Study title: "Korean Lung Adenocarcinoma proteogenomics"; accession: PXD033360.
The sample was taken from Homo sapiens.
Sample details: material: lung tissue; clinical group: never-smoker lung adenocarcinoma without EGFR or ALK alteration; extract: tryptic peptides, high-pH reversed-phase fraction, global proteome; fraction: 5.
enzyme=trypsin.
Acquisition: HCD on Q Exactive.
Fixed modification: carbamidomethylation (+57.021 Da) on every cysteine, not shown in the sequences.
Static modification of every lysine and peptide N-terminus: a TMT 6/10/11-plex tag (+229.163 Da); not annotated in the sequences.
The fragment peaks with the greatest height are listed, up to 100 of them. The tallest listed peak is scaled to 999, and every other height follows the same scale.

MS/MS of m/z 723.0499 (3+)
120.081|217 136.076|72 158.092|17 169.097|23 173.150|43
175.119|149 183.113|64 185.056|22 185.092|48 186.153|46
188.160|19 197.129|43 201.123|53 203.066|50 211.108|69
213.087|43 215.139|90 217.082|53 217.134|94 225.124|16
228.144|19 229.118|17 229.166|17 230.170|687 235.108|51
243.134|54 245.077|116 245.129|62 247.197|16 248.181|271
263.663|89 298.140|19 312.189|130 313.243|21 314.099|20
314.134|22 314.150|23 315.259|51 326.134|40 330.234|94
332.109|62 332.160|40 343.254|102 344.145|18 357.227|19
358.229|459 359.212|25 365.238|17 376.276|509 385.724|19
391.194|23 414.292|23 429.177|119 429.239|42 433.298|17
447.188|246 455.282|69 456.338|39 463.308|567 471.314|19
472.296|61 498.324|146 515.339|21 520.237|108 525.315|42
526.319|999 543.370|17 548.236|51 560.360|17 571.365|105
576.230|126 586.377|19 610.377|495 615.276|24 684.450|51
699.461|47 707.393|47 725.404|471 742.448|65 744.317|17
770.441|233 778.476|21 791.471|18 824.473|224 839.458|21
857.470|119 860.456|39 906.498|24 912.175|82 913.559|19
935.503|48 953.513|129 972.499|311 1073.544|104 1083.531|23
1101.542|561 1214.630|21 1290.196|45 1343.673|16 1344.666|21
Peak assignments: b3 (526.32), tag ion (230.17), y2 (463.31), b8 (1101.54), y1 (376.28), y3 (610.38), y4 (725.40), b1 (358.23), b7 (972.50), PFSD internal (447.19), b5 (770.44), y5 (824.47), F immonium (120.08), a3 (498.32), y6 (953.51), PFSDE internal (576.23), b6 (857.47), DE internal (245.08), a8 (1073.54), PF-CO internal (217.13), a1 (330.23), EI-CO internal (215.14), b2 (455.28), EV-H2O internal (211.11), a5 (742.45), PF internal (245.13), SDE internal (332.11), EI internal (243.13), DE-CO internal (217.08), EV-CO internal (201.12), FS internal (235.11), SD internal (203.07), y6-H2O (935.50), y4-H2O (707.39), EVD-H2O internal (326.13), PFS internal (332.16), PAPFSD internal (615.28), b8-H2O (1083.53), PA internal (169.10), PFS-H2O internal (314.15), SD-H2O internal (185.06), b9 (1214.63), b6-H2O (839.46), b10 iso1 (1344.67), SDE-H2O internal (314.10), EVD internal (344.15), EV internal (229.12), b10 (1343.67), EI-H2O internal (225.12)
Assignment: QPAPFSDEIEVDFSK, very high, 99%
Modifications: only the fixed ones
Elemental formula: C93[13C]8H153N19[15N]2O31
Calculated monoisotopic mass: 2166.1250 Da
Explained intensity: 76%
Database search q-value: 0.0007
Protein: Choline-phosphate cytidylyltransferase A (PCYT1A, P49585)
Position in protein: 43-57
Taxon: Homo sapiens
Residues the ladder does not order: P4-F5